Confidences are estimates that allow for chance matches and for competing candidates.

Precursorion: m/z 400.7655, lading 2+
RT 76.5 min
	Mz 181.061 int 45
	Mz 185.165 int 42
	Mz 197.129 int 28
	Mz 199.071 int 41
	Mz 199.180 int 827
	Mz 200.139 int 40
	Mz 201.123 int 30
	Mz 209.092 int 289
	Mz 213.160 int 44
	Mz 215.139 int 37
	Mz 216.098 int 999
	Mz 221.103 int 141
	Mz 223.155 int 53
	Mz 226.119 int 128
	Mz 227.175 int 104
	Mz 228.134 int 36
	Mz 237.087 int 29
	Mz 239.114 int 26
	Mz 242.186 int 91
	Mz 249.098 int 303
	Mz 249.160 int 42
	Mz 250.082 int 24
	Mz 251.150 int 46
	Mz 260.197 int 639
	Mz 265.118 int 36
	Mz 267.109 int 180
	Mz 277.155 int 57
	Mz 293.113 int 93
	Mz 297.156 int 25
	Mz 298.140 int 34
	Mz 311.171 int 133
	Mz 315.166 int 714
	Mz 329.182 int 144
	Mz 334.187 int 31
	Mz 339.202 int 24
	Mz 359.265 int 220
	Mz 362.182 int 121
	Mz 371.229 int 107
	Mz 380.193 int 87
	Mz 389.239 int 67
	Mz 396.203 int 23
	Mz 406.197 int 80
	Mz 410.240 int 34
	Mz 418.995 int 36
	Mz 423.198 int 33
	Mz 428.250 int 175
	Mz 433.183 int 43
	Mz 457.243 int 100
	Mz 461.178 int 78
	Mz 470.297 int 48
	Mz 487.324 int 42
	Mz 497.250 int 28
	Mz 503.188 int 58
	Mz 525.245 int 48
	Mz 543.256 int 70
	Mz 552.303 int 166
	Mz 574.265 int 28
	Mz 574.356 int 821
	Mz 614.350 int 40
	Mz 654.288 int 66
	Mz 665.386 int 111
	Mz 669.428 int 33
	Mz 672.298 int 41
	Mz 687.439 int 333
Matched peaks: 199.180 [a2] | 574.356 [y5] | 315.166 [int. SQV] | 260.197 [y2] | 687.439 [y6] | 359.265 [y3] | 428.250 [int. ISQV] | 329.182 [int. ISQ] | 311.171 [int. ISQ-H2O] | 227.175 [b2] | 242.186 [y2-H2O] | 470.297 [y4-NH3] | 487.324 [y4] | 669.428 [y6-H2O] | 297.156 [int. SQV-H2O]
Sequence: IISQVLK 75%; else LLSQVLK 25%
Observed mass: 799.516 Da

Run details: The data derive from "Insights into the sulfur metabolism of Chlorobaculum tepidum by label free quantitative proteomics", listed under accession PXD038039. Biological source: Chlorobaculum tepidum TLS. Peptides were produced with trypsin as the protease. Frag. method: HCD.